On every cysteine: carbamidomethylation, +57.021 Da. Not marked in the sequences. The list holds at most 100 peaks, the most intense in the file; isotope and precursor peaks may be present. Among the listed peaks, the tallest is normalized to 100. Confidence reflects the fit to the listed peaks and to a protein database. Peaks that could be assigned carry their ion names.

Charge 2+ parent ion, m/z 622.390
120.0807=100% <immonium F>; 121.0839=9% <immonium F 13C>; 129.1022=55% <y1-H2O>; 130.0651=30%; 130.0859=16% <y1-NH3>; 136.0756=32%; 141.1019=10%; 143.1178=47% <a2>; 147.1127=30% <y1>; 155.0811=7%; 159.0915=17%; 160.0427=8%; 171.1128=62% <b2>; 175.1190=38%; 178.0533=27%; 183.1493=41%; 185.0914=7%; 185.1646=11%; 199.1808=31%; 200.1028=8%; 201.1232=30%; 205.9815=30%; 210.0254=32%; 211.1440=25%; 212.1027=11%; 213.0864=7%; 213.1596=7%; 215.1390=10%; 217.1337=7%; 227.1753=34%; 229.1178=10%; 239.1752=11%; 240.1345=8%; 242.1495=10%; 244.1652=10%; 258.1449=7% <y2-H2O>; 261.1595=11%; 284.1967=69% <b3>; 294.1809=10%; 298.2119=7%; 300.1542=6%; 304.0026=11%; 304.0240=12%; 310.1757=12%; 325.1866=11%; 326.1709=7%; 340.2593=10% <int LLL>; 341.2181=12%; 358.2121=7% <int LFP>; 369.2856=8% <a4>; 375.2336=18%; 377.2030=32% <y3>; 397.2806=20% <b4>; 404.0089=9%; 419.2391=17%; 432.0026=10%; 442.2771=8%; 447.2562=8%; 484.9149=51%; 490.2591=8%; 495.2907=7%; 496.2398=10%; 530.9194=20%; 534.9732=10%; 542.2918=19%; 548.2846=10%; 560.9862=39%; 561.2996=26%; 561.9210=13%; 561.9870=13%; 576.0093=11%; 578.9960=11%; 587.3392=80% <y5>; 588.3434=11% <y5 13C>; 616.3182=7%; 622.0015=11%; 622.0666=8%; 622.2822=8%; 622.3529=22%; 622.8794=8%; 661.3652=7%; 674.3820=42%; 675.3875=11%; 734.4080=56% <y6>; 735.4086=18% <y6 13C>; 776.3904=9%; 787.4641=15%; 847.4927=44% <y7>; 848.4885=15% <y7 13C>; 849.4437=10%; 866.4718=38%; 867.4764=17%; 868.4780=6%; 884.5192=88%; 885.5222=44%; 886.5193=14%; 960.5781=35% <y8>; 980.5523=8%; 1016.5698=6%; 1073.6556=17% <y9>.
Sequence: AVLLLFPITEK [0.99]
Chemical formula: C61H102N12O15 | Monoisotopic mass: 1242.7588 Da | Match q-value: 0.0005 | From protein: Ubiquitin carboxyl-terminal hydrolase isozyme L3 (UCHL3, P15374) | Position in protein: 51-61 | Organism: Homo sapiens

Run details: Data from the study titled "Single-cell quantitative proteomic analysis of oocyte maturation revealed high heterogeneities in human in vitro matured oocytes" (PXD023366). Sample source (organism): Homo sapiens. The sample: material: oocyte (single cell); time: germinal vesicle stage; treatment: none (immature). For digestion, trypsin was used. MS2 spectra: HCD, acquired on Q Exactive HF.